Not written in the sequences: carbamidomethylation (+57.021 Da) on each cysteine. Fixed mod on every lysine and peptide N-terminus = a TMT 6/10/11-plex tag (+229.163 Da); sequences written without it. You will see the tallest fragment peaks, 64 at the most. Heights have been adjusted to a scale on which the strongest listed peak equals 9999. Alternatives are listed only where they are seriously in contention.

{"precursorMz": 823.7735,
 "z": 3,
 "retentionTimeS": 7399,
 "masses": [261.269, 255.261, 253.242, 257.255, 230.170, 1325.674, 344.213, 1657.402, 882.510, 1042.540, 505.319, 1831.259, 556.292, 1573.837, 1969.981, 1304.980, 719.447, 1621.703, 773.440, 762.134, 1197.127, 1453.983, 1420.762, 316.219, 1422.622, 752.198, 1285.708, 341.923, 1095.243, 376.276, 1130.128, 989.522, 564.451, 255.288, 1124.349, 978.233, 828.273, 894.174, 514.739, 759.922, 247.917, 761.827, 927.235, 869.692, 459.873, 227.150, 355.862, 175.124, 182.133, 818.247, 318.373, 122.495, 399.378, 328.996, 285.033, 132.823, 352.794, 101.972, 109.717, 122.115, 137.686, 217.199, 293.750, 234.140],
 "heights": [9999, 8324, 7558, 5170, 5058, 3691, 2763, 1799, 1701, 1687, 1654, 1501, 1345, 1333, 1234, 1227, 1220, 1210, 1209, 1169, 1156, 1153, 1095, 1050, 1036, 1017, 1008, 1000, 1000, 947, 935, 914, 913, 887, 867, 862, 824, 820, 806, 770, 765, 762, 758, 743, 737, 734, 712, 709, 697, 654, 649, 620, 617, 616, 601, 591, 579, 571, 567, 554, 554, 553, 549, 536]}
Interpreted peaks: whole tag (230.17), a1 (316.22), b1 (344.21), y1 (376.28), y2 (505.32), b3 (556.29), y4 (719.45), y5 (882.51), y6 (1042.54), y8 (1325.67)
Best candidate: NPDGSSKPWCYTLEK, probability 99%
Intensity explained: 22% | Bond coverage: 8 of 14 | From protein: Plasminogen (MGAL_10B026078, A0A8B6ERH6) | Protein positions: 233-247

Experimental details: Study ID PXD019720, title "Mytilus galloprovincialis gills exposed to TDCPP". The sample was obtained from Mytilus galloprovincialis. Recorded for this sample: run type: fraction series; material: gills; mixed conditions: control, solvent control (acetone) and TDCPP 10 µg/L at 7 and 28 days; extract: high pH reversed-phase peptide fraction; fraction: fraction 7. Enzyme used for proteolysis: trypsin. The instrument was LTQ Orbitrap Elite.